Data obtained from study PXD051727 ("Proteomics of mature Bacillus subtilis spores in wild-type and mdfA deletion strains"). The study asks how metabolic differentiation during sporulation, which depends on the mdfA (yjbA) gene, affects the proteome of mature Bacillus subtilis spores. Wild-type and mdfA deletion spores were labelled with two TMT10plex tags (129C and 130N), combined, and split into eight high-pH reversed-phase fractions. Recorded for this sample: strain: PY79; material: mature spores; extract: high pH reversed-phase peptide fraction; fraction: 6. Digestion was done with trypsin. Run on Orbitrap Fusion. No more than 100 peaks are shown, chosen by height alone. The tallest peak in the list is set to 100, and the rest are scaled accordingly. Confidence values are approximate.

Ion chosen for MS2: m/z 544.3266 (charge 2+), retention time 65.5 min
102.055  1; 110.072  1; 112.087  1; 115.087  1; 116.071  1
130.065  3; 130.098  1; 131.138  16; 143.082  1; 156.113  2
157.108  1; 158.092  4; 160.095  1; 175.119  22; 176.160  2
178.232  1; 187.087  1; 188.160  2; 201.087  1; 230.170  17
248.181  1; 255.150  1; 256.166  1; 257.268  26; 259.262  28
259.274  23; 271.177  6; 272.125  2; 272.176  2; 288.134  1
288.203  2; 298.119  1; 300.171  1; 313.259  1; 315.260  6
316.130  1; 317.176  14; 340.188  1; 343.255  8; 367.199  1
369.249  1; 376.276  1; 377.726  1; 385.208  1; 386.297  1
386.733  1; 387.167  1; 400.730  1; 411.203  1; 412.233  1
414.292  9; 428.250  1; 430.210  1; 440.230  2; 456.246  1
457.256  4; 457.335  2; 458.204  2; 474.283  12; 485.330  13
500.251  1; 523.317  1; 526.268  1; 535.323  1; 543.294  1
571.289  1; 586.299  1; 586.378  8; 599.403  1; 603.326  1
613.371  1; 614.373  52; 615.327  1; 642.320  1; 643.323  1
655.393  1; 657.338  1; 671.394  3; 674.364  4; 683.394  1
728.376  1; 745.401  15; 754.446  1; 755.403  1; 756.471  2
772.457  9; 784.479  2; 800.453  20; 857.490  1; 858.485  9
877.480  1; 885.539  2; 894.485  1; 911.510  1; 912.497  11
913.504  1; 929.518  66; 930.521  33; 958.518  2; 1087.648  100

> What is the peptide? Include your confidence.
1. [+229.1629]-LAAEWLR	99%

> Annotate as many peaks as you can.
ion	m/z
immonium E	102.055
immonium R-NH3	112.087
reporter	131.138
y1-H2O	157.108
y1-NH3	158.092
y1	175.119
cleaved tag	230.170
y2-NH3	271.177
int. AAE	272.125
y2	288.203
a1	315.260
b1	343.255
a2	386.297
int. AEW	387.167
b2	414.292
y3-NH3	457.256
a3	457.335
int. AAEW	458.204
y3	474.283
b3	485.330
int. AEWL	500.251
precursor-H2O(2+)	535.323
y4-NH3	586.299
a4	586.378
y4	603.326
b4	614.373
y5-NH3	657.338
y5	674.364
y6-NH3	728.376
y6	745.401
a5	772.457
b5	800.453
precursor	1087.648

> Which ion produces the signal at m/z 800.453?
Assignment for m/z 800.453: b5, i.e. the first 5 residues (LAAEW), charge 1+.

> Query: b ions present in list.
b1, b2, b3, b4 and b5.

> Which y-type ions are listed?
y1, y2, y3, y4, y5 and y6.